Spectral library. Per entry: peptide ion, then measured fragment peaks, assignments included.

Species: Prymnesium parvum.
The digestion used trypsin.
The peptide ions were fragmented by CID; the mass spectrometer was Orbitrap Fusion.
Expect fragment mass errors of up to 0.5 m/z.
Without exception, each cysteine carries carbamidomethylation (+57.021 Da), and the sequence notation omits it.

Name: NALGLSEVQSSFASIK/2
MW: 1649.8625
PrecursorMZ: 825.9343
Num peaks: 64
260.14 15 y2
299.17 20 b3
347.24 22 y3
356.23 22 b4
368.16 20
375.99 14
452.25 16 b5-NH3
469.36 17 b5
470.32 14
474.36 20
589.21 13
652.47 28 y6
653.39 16
656.22 16
668.25 19 b7-NH3
689.47 17
713.44 20
714.37 41
715.76 17
733.37 14
733.86 40 y14++
734.41 16
739.33 25 y7
739.64 24
740.34 25
745.37 13
767.32 20 b8-NH3
768.24 13 b8-NH3 isotope
784.23 15
785.42 23
808.41 26
808.91 13
814.49 24
815.74 14
816.47 24
817.43 48 parent-H2O++
817.99 60
851.51 13
867.44 42 y8
868.46 46
886.57 28
912.51 20 b9
913.42 16
938.38 14
949.38 25
966.48 18 y9
967.32 28
968.65 16
1034.70 23
1096.40 15
1096.73 17
1178.76 22
1182.61 44 y11
1183.65 100
1184.62 20
1206.47 13
1296.76 21
1305.48 22
1305.92 14
1306.56 13
1353.80 29
1354.86 13
1392.48 14
1505.78 20
Confidence in the match: firm

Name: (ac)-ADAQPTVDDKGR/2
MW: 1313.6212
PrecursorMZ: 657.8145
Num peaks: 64
200.09 2
229.11 12 b2
272.12 11 a3
273.11 2
297.20 3
298.19 2
300.12 30 b3
301.11 12
312.18 3
315.15 4
316.02 3
317.21 2
360.19 12 y3
361.34 4 y3 isotope
410.04 2
413.26 4
414.17 3
427.19 2
428.19 5 b4
429.17 2
444.15 4
444.66 15 y8++
445.24 2
466.29 2
475.29 6 y4
476.28 3
494.33 2
499.77 4
500.24 2
528.27 4
529.26 4
543.62 4
544.18 17 y10++
544.52 2
544.86 6
553.24 2
590.23 7 y5
591.31 5
601.77 4
602.26 2
609.48 2
640.09 2
640.45 5
640.79 4
641.28 2
649.24 10
649.76 17 parent-NH3++
650.12 2
650.48 2
689.36 2 y6
690.34 2
691.21 2
707.37 3 b7-H2O
708.36 4 b7-NH3
791.46 4
870.39 2
887.49 52 y8
888.08 5
888.50 100
889.42 24
890.03 2
1004.44 6
1005.50 2
1016.48 5
Confidence in the match: firm

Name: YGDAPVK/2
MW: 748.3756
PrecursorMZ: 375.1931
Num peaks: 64
129.11 14 y1-H2O
130.13 13
136.08 100
137.11 10
147.12 38 y1
148.09 16
158.09 10
175.15 37
183.16 7
193.13 12 a2
201.12 5
204.06 10
205.12 6
221.11 46 b2
222.08 9
228.08 7
229.11 11
243.06 16
244.18 7
246.31 17 y2
260.09 5
262.14 15
265.58 11
274.24 7
284.22 6
306.16 6
314.31 10
318.62 21
331.22 7
336.14 17 b3
340.21 10
341.07 9
342.19 17
343.25 25 y3
343.71 11
344.30 9
357.18 34
358.17 31
359.12 7
362.04 7
366.23 33 parent-H2O++
366.70 69
367.18 42
369.53 50
369.90 21
407.19 6 b4
409.22 32
414.31 26 y4
415.35 6 y4 isotope
442.18 6
462.19 7
506.16 6
508.32 23
521.26 7
522.21 6
529.34 70 y5
530.28 44
545.32 10
586.35 90 y6
587.34 63
603.34 11 b6
604.34 7
619.37 11
636.38 8
Confidence in the match: firm

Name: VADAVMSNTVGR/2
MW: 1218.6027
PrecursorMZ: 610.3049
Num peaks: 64
232.18 26 y2
258.10 3 a3
286.17 12 b3
329.26 8 a4
331.24 13 y3
357.19 26 b4
359.21 6
375.18 6
385.36 3
393.23 4
411.19 4
428.25 13 a5
430.22 6
432.28 16 y4
438.16 3
456.21 72 b5
457.21 10 b5 isotope
518.22 3
525.29 4 y10++
525.74 3
546.29 25 y5
547.37 5 y5 isotope
559.41 3
575.28 3
587.32 29 b6
588.33 6 b6 isotope
588.82 2
589.24 4
592.33 8
592.76 3
593.19 3
601.31 33 parent-H2O++
601.89 54
604.49 3
632.32 4
633.35 51 y6
634.28 14 y6 isotope
656.21 5
674.34 9 b7
703.35 6
746.37 2 y7-H2O
747.37 4 y7-NH3
748.43 3
764.45 100 y7
765.39 31 y7 isotope
788.20 3
790.35 4
791.27 3
791.79 3
816.47 3
844.42 3
862.44 3
863.50 24 y8
864.51 11 y8 isotope
934.50 6 y9
970.41 7 b10-H2O
971.50 5
988.47 17 b10
989.36 4 b10 isotope
1045.29 4
1045.65 3 b11
1046.45 4
1049.57 14 y10
1050.54 5 y10 isotope
Confidence in the match: firm

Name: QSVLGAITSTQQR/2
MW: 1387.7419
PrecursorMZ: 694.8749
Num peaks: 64
276.22 8
303.20 12 y2
315.09 13 b3
327.23 6
410.25 14 b4-H2O
411.42 8
428.30 17 b4
431.29 16 y3
460.33 8
461.29 8
468.23 18 b5-NH3
485.26 6 b5
500.21 7
532.26 21 y4
537.88 11 y10++
538.34 7 b6-H2O
539.29 33 b6-NH3
540.20 10 b6-NH3 isotope
556.36 8 b6
557.26 12
586.67 8
587.26 7 y11++
588.38 13
589.32 8
595.32 6
595.82 33
596.32 11
619.36 48 y5
620.33 9 y5 isotope
624.64 6
630.27 6
651.39 13 b7-H2O
652.42 28 b7-NH3
668.19 8
668.51 7
669.39 19 b7
670.31 5 b7 isotope
676.78 14
677.28 15
685.88 83 parent-H2O++
686.49 93
720.39 100 y6
721.34 21 y6 isotope
753.39 14 b8-NH3
754.36 7 b8-NH3 isotope
770.45 11 b8
773.48 6
801.24 5
822.49 5
833.49 48 y7
834.48 17 y7 isotope
854.44 9
873.57 6
874.57 13
904.55 16 y8
905.43 12
961.51 55 y9
962.53 25 y9 isotope
1062.47 19
1063.49 11
1074.55 24 y10
1075.64 12 y10 isotope
1113.44 7
1190.63 8
Confidence in the match: firm